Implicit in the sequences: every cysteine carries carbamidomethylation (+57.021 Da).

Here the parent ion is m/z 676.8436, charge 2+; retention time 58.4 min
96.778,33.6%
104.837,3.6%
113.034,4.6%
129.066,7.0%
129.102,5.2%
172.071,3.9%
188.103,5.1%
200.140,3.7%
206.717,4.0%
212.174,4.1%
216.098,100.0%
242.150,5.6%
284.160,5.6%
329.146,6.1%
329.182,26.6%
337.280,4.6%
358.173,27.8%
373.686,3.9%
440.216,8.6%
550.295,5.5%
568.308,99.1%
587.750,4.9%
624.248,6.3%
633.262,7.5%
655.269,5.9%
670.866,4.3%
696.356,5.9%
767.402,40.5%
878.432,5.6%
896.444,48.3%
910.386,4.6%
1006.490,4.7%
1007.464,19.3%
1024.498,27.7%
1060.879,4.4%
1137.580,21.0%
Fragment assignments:
| m/z | ion |
|---|---|
| 129.102 | y1-H2O |
| 188.103 | a2 |
| 216.098 | b2 |
| 242.150 | int. LQ |
| 329.146 | int. QEA |
| 329.182 | b3 |
| 358.173 | y4 |
| 440.216 | b4-NH3 |
| 568.308 | y6 |
| 696.356 | y7 |
| 767.402 | y8 |
| 878.432 | y9-H2O |
| 896.444 | y9 |
| 1006.490 | y10-H2O |
| 1007.464 | y10-NH3 |
| 1024.498 | y10 |
| 1137.580 | y11 |
Ranking: {"TNLQEAQPLGN[Ammonia-loss]GK": 0.70}

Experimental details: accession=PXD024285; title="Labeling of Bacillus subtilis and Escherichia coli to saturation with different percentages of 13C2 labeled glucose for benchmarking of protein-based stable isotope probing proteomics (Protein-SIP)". Organisms in this study: Escherichia coli and Bacillus subtilis subsp. subtilis 6051-HGW. Cell pellets lysed in SDS/DTT buffer at 95 °C, FASP tryptic digestion; 400-800 ng peptides on C18 precolumn and 50 cm PepMap C18 column, 140 min gradient, Q Exactive Plus, MS1 resolution 70,000, data-dependent MS/MS. Sample conditions: strain: K12; material: cells; medium: M9 minimal medium with glucose; treatment: glucose-2-13C labeling; dose: 0% 13C2 glucose (natural abundance). Digestion enzyme: trypsin. Mass spectrometer: Q Exactive Plus. Fragmentation method: HCD.